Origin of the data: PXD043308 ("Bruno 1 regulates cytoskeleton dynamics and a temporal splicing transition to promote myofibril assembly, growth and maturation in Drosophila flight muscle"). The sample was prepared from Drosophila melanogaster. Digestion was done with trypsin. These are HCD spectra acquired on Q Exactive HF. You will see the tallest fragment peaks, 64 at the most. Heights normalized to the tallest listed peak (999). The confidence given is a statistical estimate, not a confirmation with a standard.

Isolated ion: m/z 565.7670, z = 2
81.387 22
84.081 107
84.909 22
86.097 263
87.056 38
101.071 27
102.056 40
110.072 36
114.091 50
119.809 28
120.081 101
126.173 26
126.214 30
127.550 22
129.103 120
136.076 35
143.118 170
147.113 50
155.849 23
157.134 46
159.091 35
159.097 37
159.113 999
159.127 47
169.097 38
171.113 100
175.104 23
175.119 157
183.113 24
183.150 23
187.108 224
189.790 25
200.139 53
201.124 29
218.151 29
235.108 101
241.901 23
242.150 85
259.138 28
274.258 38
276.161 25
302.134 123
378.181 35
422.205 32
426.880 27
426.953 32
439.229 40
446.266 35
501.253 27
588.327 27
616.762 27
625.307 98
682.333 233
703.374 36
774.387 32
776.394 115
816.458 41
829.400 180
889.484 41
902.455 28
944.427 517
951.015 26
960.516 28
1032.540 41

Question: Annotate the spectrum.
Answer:
175.119,y1 +R
439.229,y3 +YT
625.307,y4 +W
682.333,y5 +G
829.400,y6 +F
944.427,y7 +D
187.108,b2 +SV
302.134,b3 +D
259.138,y2-NH3
422.205,y3-NH3
169.097,b2-H2O
159.113,a2
120.081,immonium F
136.076,immonium Y
159.091,immonium W

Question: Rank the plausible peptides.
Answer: SVDFGWYTR
Confidence: firm
Probable co-eluting peptide: GIALGC(+57.02)LGLEK [z=2] - y1 147.113, b2 171.113, b3 242.150, y7 776.394, y8 889.484, y9 960.516